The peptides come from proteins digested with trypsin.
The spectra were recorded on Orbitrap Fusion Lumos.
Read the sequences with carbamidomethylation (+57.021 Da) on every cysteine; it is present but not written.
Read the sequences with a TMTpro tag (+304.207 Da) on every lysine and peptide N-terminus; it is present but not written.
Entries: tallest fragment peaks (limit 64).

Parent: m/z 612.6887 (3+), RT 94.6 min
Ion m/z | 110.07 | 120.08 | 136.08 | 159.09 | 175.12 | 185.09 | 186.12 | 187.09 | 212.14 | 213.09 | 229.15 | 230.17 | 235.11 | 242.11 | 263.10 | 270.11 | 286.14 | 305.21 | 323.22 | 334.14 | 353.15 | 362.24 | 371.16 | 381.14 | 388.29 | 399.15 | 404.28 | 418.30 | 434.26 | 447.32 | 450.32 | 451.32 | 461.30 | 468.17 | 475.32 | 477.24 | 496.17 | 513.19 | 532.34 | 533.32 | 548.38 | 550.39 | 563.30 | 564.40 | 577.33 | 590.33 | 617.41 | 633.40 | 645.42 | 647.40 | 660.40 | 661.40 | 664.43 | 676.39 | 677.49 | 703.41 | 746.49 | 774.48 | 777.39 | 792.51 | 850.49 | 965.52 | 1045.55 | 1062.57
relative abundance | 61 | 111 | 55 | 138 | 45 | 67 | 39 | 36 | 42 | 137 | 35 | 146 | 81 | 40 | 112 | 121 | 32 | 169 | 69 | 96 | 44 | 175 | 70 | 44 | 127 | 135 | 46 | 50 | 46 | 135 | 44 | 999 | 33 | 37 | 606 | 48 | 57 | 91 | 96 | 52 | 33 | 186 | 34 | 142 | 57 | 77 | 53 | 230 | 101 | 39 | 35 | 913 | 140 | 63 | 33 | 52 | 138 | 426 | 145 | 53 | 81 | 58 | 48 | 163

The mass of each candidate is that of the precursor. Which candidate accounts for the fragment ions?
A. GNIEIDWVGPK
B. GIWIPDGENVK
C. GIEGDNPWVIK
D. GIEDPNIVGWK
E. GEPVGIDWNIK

It is B, GIWIPDGENVK. Matched fragment ions of the b and y series: 3 for A, 10 for B, 4 for C, 3 for D and 3 for E.

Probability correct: 99%
Matched peaks:
451.32,y1
550.39,y2
664.43,y3
850.49,y5
965.52,y6
1062.57,y7
362.24,b1
475.32,b2
661.40,b3
774.48,b4
647.40,y3-NH3
1045.55,y7-NH3
447.32,a2
633.40,a3
746.49,a4
185.09,internal PD-CO
213.09,internal PD
270.11,internal PDG
399.15,internal PDGE
513.19,internal PDGEN
159.09,imm W
305.21,tag ion